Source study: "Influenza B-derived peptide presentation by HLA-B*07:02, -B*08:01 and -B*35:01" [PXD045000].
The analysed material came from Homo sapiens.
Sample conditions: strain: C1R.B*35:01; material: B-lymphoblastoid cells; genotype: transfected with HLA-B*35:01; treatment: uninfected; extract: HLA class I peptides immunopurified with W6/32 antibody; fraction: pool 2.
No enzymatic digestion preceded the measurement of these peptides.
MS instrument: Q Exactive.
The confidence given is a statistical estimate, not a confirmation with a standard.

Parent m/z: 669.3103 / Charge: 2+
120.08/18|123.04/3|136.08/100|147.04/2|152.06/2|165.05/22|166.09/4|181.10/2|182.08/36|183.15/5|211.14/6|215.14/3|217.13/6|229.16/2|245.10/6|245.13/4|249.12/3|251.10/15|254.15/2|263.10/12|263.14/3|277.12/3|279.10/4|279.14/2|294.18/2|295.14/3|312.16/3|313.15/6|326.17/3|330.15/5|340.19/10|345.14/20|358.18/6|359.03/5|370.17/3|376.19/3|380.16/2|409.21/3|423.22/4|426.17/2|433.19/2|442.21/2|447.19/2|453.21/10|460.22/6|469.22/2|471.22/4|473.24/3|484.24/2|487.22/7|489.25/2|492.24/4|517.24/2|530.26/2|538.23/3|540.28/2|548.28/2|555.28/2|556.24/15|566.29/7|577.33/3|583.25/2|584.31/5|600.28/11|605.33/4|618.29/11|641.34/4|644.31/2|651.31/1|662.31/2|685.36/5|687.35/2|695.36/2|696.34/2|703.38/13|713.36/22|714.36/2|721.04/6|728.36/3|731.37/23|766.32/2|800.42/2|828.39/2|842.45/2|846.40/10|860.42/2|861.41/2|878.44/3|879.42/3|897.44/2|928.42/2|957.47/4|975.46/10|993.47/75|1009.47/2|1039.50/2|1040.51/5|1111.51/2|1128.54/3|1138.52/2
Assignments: [(136.08, "immonium Y"), (182.08, "y1"), (215.14, "TI internal"), (217.13, "a2"), (245.13, "b2"), (251.10, "DY-CO internal"), (263.10, "FD internal"), (279.10, "DY internal"), (295.14, "PSQ-H2O internal"), (313.15, "PSQ internal"), (345.14, "y2"), (370.17, "PSQG internal"), (376.19, "IFD internal"), (426.17, "FDY internal"), (442.21, "b4-H2O"), (460.22, "b4"), (471.22, "PSQGT internal"), (489.25, "a5"), (517.24, "b5"), (600.28, "b6-H2O"), (618.29, "b6"), (703.38, "a7"), (713.36, "b7-H2O"), (731.37, "b7"), (860.42, "b8-H2O"), (861.41, "b8-NH3"), (878.44, "b8"), (975.46, "b9-H2O"), (993.47, "b9"), (1138.52, "b10-H2O")]
Ranked matches:
1) FPSQGTIFDYY, probability 98%
Chemical formula: C65H84N12O19
Monoisotopic mass: 1336.5976 Da
Mass error: +6.3 ppm
Backbone bonds with an ion: 8 of 10
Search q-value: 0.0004
Neutral mass: 1336.606 Da